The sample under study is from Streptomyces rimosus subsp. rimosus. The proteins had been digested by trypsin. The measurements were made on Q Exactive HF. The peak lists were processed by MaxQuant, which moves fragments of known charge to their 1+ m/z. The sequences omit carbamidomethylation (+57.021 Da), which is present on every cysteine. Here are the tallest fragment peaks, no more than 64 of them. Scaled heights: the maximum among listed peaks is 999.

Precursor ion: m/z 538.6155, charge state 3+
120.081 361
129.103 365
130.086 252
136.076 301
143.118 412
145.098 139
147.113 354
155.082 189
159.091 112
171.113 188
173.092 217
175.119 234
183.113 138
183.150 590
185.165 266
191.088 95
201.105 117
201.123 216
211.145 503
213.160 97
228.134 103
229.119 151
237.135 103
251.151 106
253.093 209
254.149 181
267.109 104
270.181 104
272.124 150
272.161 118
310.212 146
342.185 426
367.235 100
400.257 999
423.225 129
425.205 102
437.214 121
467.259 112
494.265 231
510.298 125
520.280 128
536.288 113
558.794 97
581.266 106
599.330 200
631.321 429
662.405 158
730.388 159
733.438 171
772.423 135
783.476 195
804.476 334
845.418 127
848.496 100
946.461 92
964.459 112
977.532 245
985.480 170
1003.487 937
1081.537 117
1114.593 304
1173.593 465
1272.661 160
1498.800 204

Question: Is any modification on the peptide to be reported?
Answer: None.

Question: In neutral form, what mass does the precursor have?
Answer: 1612.825 Da, i.e. (m/z − 1.00728) × 3.

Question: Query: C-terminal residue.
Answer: Lysine (K)

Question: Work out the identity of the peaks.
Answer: 120.08 (imm F), 129.10 (y1-H2O), 130.09 (y1-NH3), 147.11 (y1), 201.11 (a2), 228.13 (internal GIG), 254.15 (internal IGT-H2O), 270.18 (internal LVG), 272.16 (internal IGT), 310.21 (internal PLV), 342.19 (b3), 367.24 (internal PLVG), 423.23 (y3), 494.27 (y4), 558.79 (y10++), 631.32 (y5), 730.39 (y6), 845.42 (y7), 946.46 (y8), 985.48 (y9-H2O), 1003.49 (y9), 1173.59 (y11), 1272.66 (y12)

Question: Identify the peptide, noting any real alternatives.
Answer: MPLVGIGTDVHAFEK [99%]

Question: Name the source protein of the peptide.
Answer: 2-C-methyl-D-erythritol 2,4-cyclodiphosphate synthase (ispF, A0ABY3Z2G8), residues 9 to 23.

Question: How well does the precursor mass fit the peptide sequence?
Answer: The theoretical m/z is 538.6167, which gives an error of -2.3 ppm.

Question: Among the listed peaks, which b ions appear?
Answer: b3.